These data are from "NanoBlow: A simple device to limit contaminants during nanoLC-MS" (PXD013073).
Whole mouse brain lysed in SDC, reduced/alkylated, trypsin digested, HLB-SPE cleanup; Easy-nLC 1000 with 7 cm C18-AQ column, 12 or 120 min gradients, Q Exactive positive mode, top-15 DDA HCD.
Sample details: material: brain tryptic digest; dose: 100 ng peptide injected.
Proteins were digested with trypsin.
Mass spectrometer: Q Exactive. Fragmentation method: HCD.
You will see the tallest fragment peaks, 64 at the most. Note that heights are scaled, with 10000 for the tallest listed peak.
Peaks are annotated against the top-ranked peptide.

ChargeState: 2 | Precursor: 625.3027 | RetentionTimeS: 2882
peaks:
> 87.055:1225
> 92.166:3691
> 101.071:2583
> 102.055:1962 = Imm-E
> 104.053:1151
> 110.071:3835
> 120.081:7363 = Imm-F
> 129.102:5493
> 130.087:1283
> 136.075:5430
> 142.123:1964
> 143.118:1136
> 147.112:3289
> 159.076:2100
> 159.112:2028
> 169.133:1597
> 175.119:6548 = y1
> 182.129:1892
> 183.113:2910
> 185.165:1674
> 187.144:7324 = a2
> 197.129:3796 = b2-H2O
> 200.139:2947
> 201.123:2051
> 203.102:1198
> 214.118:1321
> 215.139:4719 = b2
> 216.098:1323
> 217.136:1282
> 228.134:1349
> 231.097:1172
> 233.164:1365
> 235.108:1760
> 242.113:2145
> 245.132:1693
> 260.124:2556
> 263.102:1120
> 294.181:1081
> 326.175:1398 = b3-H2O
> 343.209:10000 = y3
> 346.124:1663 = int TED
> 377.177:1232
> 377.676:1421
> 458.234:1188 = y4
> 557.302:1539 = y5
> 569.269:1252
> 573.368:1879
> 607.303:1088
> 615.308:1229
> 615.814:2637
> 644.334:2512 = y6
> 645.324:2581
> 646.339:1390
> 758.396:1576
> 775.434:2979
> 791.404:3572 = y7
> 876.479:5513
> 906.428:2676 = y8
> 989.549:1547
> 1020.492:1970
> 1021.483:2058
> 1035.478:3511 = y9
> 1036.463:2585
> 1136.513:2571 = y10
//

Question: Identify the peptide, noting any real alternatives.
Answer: ITEDFSVDPAR (confident)